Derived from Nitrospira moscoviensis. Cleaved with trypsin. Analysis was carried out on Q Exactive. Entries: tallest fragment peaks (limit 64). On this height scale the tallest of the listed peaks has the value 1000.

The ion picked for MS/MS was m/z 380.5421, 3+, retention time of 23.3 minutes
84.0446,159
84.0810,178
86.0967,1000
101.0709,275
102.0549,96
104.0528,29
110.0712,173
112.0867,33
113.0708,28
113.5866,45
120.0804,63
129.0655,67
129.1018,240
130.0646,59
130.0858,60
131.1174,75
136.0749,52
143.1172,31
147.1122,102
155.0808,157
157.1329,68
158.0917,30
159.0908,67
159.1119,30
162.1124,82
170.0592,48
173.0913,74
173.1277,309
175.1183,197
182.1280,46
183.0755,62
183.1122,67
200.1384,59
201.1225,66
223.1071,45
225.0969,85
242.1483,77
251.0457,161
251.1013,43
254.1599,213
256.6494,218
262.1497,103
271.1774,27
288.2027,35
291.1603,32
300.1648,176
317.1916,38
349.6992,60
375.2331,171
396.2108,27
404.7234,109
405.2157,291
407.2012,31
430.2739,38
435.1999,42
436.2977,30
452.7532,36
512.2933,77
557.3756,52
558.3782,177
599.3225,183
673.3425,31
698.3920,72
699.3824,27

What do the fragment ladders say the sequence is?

The precursor ion at m/z 380.5421 carries charge 3+, so its neutral mass is 1138.604 Da.

Reading the y ions from the C-terminus, with water plus a proton (19.018) as the start:
y1 175.1183: +156.1005 = R
y2 262.1497: +87.0314 = S
y3 375.2331: +113.0834 = L/I
y4 512.2933: +137.0602 = H
y5 599.3225: +87.0292 = S
y6 698.3920: +99.0695 = V
From the final y ion to the full peptide (MH+): 441.22 = an unread stretch

Result: (441.22 Da)VSHLSR, incomplete where a mass is shown. Read L as L or I.

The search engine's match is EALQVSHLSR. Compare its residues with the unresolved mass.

- EALQ: calculated 441.222, observed 441.22
Total: 1138.609 Da calculated, 1138.604 Da from the precursor.

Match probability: 99%
Fragment ions:
84.0446	imm E-H2O
86.0967	imm L/I
101.0709	imm Q
102.0549	a1+
110.0712	imm H
112.0867	imm R-NH3
158.0917	y1-NH3+
173.0913	a2+
173.1277	internal LS-CO
175.1183	y1+
183.0755	b2-H2O+
183.1122	internal LS-H2O
201.1225	internal LS
225.0969	internal SH
242.1483	internal LQ
256.6494	y4++
262.1497	y2+
291.1603	y5-H2O++
300.1648	y5++
349.6992	y6++
375.2331	y3+
404.7234	y7-H2O++
405.2157	y7-NH3++
512.2933	y4+
599.3225	y5+
698.3920	y6+